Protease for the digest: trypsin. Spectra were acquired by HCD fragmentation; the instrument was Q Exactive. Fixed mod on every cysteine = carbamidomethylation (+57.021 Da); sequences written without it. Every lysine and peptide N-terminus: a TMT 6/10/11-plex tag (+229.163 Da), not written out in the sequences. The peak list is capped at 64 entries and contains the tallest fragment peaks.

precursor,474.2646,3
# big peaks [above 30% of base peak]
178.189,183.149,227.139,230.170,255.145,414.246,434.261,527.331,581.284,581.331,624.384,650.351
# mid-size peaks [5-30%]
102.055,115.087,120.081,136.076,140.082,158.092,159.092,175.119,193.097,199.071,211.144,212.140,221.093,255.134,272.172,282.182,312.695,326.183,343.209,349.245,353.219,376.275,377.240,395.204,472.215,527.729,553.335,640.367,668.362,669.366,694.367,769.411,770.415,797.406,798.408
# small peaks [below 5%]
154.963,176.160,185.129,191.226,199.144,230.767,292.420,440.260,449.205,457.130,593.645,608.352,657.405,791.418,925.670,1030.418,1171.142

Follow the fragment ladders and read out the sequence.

Precursor (3+) at m/z 474.2646: neutral mass 1419.772 Da.

Here is the y series, read from the C-terminus and starting from water plus a proton (19.018):
y1 175.119: +156.101 = R
y2 272.172: +97.053 = P
y3 343.209: +71.037 = A
y4 414.246: +71.037 = A
y5 527.331: +113.085 = L/I
y6 624.384: +97.053 = P
The gap from the last y ion to the whole peptide (MH+) is 796.40, which corresponds to a stretch of undetermined residues

Stepping through the b ions from the N-terminus, beginning from a proton (1.007):
b1 377.240: +376.233 = F with the terminal +229.16
b2 434.261: +57.021 = G
b3 581.331: +147.070 = F
b4 668.362: +87.031 = S
b5 797.406: +129.044 = E

Match: FGFSEPLAAPR, calculated mass 1419.771 Da. The ladders do not distinguish L from I.

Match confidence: 99%
Annotation:
immonium E: 102.055
immonium F: 120.081
y1-NH3: 158.092
y1: 175.119
int. PL-CO: 183.149
int. LA: 185.129
int. PL: 211.144
cleaved tag: 230.170
y2-NH3: 255.145
y2: 272.172
int. PLA: 282.182
y6++: 312.695
y3-NH3: 326.183
y3: 343.209
a1: 349.245
int. PLAA: 353.219
b1: 377.240
y4: 414.246
b2: 434.261
y5: 527.331
a3: 553.335
b3: 581.331
y6: 624.384
a4: 640.367
b4-H2O: 650.351
b4: 668.362
a5: 769.411
b5: 797.406